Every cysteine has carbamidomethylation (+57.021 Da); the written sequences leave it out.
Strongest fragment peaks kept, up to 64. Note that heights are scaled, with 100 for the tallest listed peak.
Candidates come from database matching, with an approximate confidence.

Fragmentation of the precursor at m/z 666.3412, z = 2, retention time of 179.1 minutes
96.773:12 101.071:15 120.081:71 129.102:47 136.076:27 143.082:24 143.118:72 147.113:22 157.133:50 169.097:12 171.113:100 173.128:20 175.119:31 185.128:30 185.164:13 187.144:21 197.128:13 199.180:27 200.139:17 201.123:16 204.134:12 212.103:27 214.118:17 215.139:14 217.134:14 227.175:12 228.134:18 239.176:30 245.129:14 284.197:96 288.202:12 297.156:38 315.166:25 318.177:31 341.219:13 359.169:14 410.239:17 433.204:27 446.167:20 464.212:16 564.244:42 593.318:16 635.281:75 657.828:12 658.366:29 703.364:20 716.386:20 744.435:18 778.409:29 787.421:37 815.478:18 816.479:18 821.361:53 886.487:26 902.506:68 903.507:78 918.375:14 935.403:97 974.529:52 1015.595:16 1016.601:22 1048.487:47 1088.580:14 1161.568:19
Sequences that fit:
* VALLNWAMDNGK, probability 99%
Modifications: none
Mass error: -1.9 ppm
Share of listed intensity explained: 40%
Bonds covered: 10 of 11
Measured neutral mass: 1330.668 Da
Peak labels: 147.113 = y1 +K; 204.134 = y2 +G; 318.177 = y3 +N; 433.204 = y4 +D; 564.244 = y5 +M; 635.281 = y6 +A; 821.361 = y7 +W; 935.403 = y8 +N; 1048.487 = y9 +L; 1161.568 = y10 +L; 171.113 = b2 +VA; 284.197 = b3 +L; 129.102 = y1-H2O; 918.375 = y8-NH3; 143.118 = a2; 657.828 = p-NH3(2+); 341.219 = int(LLN)
Apparently also in the isolation window: AAATISANASAIIR (2+), giving 143.082 = b2; 175.119 = y1; 214.118 = b3; 288.202 = y2; 315.166 = b4; 744.435 = y7; 815.478 = y8; 902.506 = y9; 1015.595 = y10

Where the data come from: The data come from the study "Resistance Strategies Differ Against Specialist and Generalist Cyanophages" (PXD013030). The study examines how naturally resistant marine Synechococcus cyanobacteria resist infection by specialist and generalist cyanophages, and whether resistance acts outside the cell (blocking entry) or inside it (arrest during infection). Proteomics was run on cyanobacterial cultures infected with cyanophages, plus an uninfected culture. Experimental condition: organism: Synechococcus; treatment: cyanophage infection. The sample was digested using trypsin. For these measurements the instrument was Q Exactive and fragmentation was done by HCD.